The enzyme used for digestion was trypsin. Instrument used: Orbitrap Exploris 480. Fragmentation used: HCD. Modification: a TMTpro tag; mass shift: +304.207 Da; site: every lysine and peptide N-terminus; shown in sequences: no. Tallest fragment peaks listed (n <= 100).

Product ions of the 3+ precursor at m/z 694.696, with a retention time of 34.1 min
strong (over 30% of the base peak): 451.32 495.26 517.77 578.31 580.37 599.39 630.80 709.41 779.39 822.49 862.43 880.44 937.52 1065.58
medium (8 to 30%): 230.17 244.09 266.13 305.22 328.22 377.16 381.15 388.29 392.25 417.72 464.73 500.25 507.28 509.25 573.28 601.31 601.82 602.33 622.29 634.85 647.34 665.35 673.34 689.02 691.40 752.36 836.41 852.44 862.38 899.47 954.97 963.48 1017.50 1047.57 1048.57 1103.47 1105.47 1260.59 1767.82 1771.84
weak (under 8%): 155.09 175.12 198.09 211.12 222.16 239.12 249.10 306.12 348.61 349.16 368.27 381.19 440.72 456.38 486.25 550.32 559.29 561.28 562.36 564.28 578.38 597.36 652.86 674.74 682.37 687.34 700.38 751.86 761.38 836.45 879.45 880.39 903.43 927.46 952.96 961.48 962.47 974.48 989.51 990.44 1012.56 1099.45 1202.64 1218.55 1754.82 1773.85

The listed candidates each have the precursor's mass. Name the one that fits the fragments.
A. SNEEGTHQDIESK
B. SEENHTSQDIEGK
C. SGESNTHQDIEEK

Answer: C
Count of matched b and y ions: 2 for A, 2 for B and 20 for C.

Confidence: 99%
Fragment assignments:
  451.32 y1+ +K
  580.37 y2+ +E
  709.41 y3+ +E
  822.49 y4+ +I
  937.52 y5+ +D
  1065.58 y6+ +Q
  1202.64 y7+ +H
  601.82 y7++
  392.25 b1+ +S
  578.31 b3+ +GE
  665.35 b4+ +S
  779.39 b5+ +N
  880.44 b6+ +T
  1017.50 b7+ +H
  509.25 b7++
  573.28 b8++ +Q
  1260.59 b9+ +D
  630.80 b9++
  687.34 b10++ +I
  751.86 b11++ +E
  562.36 y2-H2O+
  691.40 y3-H2O+
  1047.57 y6-H2O+
  647.34 b4-H2O+
  761.38 b5-H2O+
  862.43 b6-H2O+
  500.25 b7-H2O++
  564.28 b8-H2O++
  622.29 b9-NH3++
  550.32 a3+
  852.44 a6+
  989.51 a7+
  689.02 prec-NH3+++
  211.12 int TH-CO
  239.12 int TH
  244.09 int QD
  266.13 int HQ
  381.15 int HQD
  305.22 cleaved tag
  752.36 b11++ isotope